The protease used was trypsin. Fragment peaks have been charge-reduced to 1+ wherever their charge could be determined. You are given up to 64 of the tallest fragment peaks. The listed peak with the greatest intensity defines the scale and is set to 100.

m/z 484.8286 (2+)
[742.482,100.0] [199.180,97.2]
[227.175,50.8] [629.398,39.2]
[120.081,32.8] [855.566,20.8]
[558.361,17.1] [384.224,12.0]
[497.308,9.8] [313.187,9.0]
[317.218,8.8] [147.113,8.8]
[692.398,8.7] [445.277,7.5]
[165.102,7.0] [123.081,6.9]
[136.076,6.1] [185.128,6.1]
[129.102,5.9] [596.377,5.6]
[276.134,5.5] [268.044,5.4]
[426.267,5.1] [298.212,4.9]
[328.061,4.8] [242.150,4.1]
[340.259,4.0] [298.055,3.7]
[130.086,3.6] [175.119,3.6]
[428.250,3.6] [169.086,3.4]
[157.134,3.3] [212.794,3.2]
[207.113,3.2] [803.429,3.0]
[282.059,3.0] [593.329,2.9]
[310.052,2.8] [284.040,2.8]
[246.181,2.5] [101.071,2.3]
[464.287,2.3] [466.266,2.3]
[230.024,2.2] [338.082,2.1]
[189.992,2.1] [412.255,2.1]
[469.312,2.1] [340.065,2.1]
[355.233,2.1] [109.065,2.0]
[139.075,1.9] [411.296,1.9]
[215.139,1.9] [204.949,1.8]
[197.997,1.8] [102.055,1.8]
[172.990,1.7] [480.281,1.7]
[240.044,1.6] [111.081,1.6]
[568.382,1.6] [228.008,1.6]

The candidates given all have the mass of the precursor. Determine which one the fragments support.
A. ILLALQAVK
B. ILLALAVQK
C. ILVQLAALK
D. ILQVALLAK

A.

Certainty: very strong, 99%
Matched peaks: 101.071 [immonium Q]; 129.102 [y(1)-H2O]; 130.086 [y(1)-NH3]; 147.113 [y(1)]; 157.134 [int LA-CO]; 185.128 [int LA]; 199.180 [a(2)]; 227.175 [b(2)]; 242.150 [int LQ]; 246.181 [y(2)]; 298.212 [int LLA]; 313.187 [int ALQ]; 317.218 [y(3)]; 340.259 [b(3)]; 384.224 [int ALQA]; 411.296 [b(4)]; 412.255 [int LQAV]; 428.250 [y(4)-NH3]; 445.277 [y(4)]; 558.361 [y(5)]; 629.398 [y(6)]; 742.482 [y(7)]; 855.566 [y(8)]